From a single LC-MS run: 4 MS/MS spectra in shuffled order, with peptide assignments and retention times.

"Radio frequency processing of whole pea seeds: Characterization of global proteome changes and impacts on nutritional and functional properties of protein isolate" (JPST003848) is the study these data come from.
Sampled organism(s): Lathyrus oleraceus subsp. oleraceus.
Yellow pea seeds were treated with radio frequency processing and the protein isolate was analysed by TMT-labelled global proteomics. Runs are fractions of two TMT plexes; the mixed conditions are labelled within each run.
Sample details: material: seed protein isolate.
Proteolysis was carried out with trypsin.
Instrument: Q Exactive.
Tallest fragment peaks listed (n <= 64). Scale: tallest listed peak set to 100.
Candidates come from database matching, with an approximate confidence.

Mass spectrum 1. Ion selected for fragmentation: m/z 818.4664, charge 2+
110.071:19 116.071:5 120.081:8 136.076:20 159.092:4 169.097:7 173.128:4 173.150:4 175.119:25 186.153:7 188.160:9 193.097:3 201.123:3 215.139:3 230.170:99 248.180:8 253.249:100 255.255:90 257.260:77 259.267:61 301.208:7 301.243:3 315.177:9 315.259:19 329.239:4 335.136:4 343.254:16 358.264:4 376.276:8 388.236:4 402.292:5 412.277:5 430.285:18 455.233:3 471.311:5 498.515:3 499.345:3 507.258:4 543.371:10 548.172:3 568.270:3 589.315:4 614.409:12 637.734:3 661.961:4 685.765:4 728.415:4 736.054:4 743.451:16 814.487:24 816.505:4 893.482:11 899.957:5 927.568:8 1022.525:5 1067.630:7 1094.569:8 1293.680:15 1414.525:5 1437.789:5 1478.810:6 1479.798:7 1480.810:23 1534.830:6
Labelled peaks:
136.08 Y immonium
175.12 y1
230.17 tag ion
315.26 a1
335.14 internal-GYN
343.25 b1
402.29 a2
412.28 b2-H2O
430.29 b2
543.37 b3
614.41 b4
743.45 b5
814.49 b6
893.48 y8
927.57 b7
1022.53 y9
1067.63 b9-H2O
1293.68 y12
Candidate sequences:
* [TMT6plex]-ISLAEALTGYNVR - 99%
RT (min): 69.5

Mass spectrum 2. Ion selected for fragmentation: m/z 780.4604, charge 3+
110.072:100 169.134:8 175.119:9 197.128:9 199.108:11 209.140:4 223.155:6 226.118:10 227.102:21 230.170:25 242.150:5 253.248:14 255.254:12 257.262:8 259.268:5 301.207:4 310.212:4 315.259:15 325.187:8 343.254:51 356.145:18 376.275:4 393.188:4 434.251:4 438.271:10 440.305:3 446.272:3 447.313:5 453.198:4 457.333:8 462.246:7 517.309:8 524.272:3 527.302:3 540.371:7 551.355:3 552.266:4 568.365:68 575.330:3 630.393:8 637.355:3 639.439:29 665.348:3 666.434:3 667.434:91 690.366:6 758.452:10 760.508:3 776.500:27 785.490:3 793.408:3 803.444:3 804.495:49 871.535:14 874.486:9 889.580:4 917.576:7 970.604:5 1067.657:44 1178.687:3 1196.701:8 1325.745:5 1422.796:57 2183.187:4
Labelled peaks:
110.07 H immonium
169.13 internal-PV-CO
175.12 y1
197.13 internal-PV
199.11 internal-PE-CO
226.12 internal-PQ
227.10 internal-PE
230.17 tag ion
242.15 internal-LQ
310.21 internal-PVL
315.26 a1
325.19 internal-PQV
343.25 b1
356.15 internal-PEE
438.27 internal-PVLQ
440.31 b2
446.27 y4
453.20 internal-PEEP
462.25 internal-PQVH
517.31 y5
540.37 a3
551.36 internal-PVLQI
552.27 internal-PEEPV
568.37 b3
575.33 internal-PQVHI
630.39 y6
639.44 a4
665.35 internal-PEEPVL
667.43 b4
758.45 y7
776.50 a5
804.50 b5
871.54 y8
889.58 a6
917.58 b6
970.60 y9
1067.66 y10
1178.69 y11-H2O
1196.70 y11
1325.75 y12
1422.80 y13
Candidate sequences:
* [TMT6plex]-IPQVHIPEEPVLQIASAIR - 99%
RT (min): 77.8

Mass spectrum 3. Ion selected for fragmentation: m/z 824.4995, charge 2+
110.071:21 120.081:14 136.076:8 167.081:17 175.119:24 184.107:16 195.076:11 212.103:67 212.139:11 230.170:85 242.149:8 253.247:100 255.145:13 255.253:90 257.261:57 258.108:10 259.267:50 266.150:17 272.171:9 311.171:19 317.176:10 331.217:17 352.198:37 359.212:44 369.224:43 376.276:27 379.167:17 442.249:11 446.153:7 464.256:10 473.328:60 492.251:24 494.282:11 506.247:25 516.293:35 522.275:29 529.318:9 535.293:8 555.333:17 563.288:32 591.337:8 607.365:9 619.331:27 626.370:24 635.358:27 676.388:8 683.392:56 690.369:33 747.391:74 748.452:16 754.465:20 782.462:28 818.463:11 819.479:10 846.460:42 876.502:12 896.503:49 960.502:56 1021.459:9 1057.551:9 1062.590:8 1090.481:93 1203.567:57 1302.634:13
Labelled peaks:
136.08 Y immonium
230.17 tag ion
331.22 a1
359.21 b1
376.28 y1
473.33 y2
494.28 a2
522.28 b2
607.37 a3
635.36 b3
819.48 b5
876.50 b6
1062.59 b7
Candidate sequences:
* [TMT6plex]-EYIIAGWLPK[TMT6plex] - 99%
RT (min): 75.7

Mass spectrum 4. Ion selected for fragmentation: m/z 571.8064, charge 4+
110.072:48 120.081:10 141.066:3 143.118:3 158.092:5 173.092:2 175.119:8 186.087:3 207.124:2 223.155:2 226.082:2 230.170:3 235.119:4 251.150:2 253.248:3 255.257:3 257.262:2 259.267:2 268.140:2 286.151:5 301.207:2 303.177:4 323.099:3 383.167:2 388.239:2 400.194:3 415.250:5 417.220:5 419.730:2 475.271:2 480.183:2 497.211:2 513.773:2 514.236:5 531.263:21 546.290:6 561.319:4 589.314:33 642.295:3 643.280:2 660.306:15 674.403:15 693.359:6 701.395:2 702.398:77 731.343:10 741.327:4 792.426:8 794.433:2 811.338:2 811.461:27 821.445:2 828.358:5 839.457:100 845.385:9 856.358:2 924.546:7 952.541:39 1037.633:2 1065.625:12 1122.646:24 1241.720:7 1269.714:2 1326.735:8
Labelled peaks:
110.07 H immonium
120.08 F immonium
158.09 y1-NH3
175.12 y1
186.09 internal-NA
223.16 internal-LH-CO
230.17 tag ion
251.15 internal-LH
286.15 y2-NH3
301.21 b1
303.18 y2
388.24 b2
400.19 y3-NH3
417.22 y3
475.27 b3
514.24 y4-NH3
531.26 y4
561.32 a4
589.31 b4
642.30 y5-H2O
643.28 y5-NH3
660.31 y5
674.40 a5
702.40 b5
731.34 y6
811.46 a6
821.45 b6-H2O
828.36 y7-NH3
839.46 b6
845.39 y7
924.55 a7
952.54 b7
1037.63 a8
1065.63 b8
1122.65 b9
1241.72 a10
1269.71 b10
1326.74 b11
Candidate sequences:
* [TMT6plex]-ASSNLHLLGFGINAENNQR - 99%
RT (min): 54.4